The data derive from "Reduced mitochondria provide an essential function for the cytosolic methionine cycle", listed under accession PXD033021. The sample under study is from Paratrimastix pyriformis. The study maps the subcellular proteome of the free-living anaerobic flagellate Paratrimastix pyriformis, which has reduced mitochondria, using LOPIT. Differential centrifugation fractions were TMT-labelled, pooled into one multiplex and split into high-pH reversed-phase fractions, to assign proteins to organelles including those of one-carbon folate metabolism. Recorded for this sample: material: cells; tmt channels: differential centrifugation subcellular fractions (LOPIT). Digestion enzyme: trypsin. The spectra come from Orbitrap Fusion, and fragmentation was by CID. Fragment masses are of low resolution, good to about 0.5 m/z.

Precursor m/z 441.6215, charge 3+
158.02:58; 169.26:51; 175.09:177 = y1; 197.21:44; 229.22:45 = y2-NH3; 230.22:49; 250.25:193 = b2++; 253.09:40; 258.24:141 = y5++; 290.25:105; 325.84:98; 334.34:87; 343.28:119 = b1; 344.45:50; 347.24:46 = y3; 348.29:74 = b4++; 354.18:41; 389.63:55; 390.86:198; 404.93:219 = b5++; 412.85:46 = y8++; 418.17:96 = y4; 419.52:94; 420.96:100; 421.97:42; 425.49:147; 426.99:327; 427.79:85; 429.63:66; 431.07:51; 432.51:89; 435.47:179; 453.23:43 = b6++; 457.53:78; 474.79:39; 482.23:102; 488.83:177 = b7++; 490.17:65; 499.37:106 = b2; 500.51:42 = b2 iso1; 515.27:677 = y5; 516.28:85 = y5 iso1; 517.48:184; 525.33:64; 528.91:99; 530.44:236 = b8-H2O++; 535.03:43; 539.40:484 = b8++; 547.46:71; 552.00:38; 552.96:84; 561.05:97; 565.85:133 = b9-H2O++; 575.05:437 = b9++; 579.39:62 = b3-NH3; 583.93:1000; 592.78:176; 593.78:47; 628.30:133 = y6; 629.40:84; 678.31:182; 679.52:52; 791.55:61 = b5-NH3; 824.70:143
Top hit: [+229.1629]-LRPVLPATAR [confident]
Mods: a TMT 6/10/11-plex tag on the N-terminus; Formula: C57[13C]4H108N17[15N]O14; Theoretical neutral mass: 1321.8397 Da; Share of listed intensity explained: 45%; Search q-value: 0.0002; Protein match: C2 domain-containing protein (PAPYR_905, A0ABQ8UT28); Residues: 630-639; Neutral mass: 1321.843 Da